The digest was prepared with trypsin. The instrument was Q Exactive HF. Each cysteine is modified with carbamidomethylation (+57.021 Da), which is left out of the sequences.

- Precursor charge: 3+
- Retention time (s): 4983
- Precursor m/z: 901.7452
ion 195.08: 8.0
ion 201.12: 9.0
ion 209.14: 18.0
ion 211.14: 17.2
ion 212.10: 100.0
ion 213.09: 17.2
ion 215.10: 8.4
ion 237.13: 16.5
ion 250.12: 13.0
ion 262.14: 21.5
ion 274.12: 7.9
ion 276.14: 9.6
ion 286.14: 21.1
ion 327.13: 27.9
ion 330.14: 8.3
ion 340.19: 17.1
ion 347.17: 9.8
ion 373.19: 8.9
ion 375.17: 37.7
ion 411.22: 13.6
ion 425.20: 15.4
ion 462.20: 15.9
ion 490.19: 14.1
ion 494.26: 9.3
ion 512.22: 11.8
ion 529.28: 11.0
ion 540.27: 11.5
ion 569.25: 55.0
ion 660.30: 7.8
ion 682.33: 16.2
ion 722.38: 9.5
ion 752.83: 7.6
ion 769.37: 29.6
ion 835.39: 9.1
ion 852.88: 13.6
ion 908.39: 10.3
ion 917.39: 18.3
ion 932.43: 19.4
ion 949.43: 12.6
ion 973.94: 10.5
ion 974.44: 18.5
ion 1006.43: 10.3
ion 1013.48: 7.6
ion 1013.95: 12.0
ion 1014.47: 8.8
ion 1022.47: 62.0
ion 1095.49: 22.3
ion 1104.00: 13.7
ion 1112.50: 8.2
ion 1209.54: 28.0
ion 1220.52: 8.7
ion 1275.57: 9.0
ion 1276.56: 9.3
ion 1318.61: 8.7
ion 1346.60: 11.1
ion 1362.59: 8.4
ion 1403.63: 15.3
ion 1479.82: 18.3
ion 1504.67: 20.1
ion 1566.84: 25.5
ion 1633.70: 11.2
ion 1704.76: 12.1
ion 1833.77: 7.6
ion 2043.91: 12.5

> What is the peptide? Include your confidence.
* AVDPNYPIEAETGHNYYSIGSYDK (99%)

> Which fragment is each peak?
262.14,y2
425.20,y3
569.25,y5
682.33,y6
769.37,y7
932.43,y8
1095.49,y9
1209.54,y10
1346.60,y11
1403.63,y12
1504.67,y13
752.83,y13++
1633.70,y14
1704.76,y15
852.88,y15++
1833.77,y16
917.39,y16++
973.94,y17++
2043.91,y18
1022.47,y18++
1104.00,y19++
286.14,b3
660.30,b6
908.39,y16-H2O++
1013.48,y18-H2O++
1013.95,y18-NH3++
201.12,SI internal
211.14,PI internal
212.10,PN internal
213.09,DP internal
215.10,VD internal
327.13,DPN internal
340.19,PIE internal
375.17,PNY internal
411.22,PIEA internal
490.19,DPNY internal
540.27,PIEAE internal
974.44,y17++ isotope

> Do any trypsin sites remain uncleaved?
Zero.

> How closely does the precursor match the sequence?
A theoretical m/z of 901.7452 puts the error at 0.0 ppm.

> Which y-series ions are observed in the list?
y2, y3, y5, y6, y7, y8, y9, y10, y11, y12, y13, y14, y15, y16, y17, y18 and y19.